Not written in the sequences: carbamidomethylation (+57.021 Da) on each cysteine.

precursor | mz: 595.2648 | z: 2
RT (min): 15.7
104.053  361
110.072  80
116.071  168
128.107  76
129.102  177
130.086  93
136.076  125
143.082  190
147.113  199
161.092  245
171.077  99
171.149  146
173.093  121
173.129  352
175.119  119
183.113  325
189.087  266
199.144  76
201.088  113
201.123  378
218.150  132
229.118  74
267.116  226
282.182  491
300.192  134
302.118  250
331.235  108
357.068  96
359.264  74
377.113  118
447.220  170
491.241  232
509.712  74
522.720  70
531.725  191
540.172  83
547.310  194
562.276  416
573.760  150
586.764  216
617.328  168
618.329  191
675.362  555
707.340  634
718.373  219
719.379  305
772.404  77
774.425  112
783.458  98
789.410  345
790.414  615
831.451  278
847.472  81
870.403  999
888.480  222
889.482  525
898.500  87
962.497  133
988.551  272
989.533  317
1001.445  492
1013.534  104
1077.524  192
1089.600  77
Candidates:
* STMYCTDIAK, 99%
PTMs: only the fixed ones
Elemental formula: C49H80N12O18S2
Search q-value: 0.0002
From protein: 2-oxoglutarate dehydrogenase E1 component (VC_2087, Q9KQB3)
Taxon: Vibrio cholerae
Residues the ladder does not order: S1-T2, T6-D7
Assignments: 104.053: imm. M, 129.102: y1-H2O, 130.086: y1-NH3, 136.076: imm. Y, 147.113: y1, 161.092: a2, 171.077: b2-H2O, 189.087: b2, 201.123: y2-NH3, 218.150: y2, 302.118: b3-H2O, 331.235: y3, 377.113: internal CTD, 547.310: y5, 707.340: y6, 870.403: y7, 1001.445: y8
Probably mixed in: VTVVATGIGNEK/2 at m/z 594.33, with 300.192: b3, 447.220: y4, 617.328: y6, 718.373: y7, 789.410: y8, 888.480: y9

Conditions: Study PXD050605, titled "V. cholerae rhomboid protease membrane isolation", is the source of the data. Organism(s): Vibrio cholerae O1 biovar El Tor str. N16961. Sample details: strain: N16961; material: membrane fraction; fraction: gel band 10. The enzyme used for digestion was trypsin. Spectrometer: Orbitrap Fusion Lumos.